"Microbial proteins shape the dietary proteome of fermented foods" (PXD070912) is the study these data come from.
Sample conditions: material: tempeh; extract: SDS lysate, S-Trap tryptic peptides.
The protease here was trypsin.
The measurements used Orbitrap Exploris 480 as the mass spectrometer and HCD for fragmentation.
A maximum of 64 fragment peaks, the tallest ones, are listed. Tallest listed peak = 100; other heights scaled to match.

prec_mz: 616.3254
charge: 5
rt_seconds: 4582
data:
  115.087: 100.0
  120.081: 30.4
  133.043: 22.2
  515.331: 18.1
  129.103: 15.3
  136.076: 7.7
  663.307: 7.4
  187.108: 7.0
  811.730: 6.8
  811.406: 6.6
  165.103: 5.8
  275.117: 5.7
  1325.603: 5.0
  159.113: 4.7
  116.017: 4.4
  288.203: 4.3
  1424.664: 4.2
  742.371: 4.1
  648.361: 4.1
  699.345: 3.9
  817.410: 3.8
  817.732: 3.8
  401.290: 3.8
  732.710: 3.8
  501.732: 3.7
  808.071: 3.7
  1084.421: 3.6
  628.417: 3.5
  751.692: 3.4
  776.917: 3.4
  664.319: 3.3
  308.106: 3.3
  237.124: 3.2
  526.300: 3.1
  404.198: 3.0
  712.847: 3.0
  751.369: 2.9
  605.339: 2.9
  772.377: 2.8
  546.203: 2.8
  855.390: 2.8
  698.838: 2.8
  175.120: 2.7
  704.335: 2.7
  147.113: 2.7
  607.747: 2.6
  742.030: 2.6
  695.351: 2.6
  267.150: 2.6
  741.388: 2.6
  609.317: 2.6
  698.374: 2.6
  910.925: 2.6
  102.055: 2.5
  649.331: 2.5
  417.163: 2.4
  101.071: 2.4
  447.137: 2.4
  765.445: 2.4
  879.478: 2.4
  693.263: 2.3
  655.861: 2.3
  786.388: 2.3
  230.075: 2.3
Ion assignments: 101.071 [Q immonium] | 102.055 [E immonium] | 120.081 [F immonium] | 136.076 [Y immonium] | 175.120 [y1] | 187.108 [a2] | 288.203 [y2] | 401.290 [y3] | 515.331 [y4] | 628.417 [y5] | 664.319 [b12++] | 698.838 [b13-H2O++] | 699.345 [b13-NH3++] | 751.369 [b20+++] | 817.410 [b22+++] | 910.925 [b16++]
Best candidate: VDANEEKNKDLASQYDVKGFPTINILR
Certainty: good, 90%
Backbone bonds with an ion: 8 of 26
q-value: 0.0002